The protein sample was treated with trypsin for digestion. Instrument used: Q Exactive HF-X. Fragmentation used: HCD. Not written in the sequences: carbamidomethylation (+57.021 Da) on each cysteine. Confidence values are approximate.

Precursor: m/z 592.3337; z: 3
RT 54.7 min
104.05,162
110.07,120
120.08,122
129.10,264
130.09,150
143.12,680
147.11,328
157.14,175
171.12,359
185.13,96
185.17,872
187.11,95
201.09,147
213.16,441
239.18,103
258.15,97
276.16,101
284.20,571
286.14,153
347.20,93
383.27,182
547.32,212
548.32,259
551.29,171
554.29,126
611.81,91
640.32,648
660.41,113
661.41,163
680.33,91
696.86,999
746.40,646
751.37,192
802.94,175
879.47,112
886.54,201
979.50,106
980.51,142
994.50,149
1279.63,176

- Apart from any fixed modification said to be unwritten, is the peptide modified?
  Modifications to report: none.

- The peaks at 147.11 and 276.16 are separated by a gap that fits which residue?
  That is a gap of 129.05, so it matches glutamate (E) (residue mass 129.04).

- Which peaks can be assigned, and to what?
  147.11 y1 +K, 276.16 y2 +E, 347.20 y3 +A, 551.29 y5 +GF, 680.33 y6 +E, 751.37 y7 +A, 879.47 y8 +K, 994.50 y9 +D, 554.29 y10²⁺ +L, 611.81 y11²⁺ +D, 1279.63 y12 +G, 640.32 y12²⁺, 696.86 y13²⁺ +I, 746.40 y14²⁺ +V, 802.94 y15²⁺ +I, 171.12 b2 +GL, 284.20 b3 +I, 383.27 b4 +V, 129.10 y1-H2O, 130.09 y1-NH3, 258.15 y2-H2O, 143.12 a2, 185.17 int(IV-CO), 201.09 int(AE), 213.16 int(IV), 286.14 int(IGD), 120.08 F immonium

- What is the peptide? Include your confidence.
  GLIVIGDLDKAEGFAEK
Confidence in the match: 99%
Other possibilities: none close

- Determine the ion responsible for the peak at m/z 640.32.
  The peak at m/z 640.32 is the ion y12²⁺, which here means the last 12 residues (GDLDKAEGFAEK), charge 2+.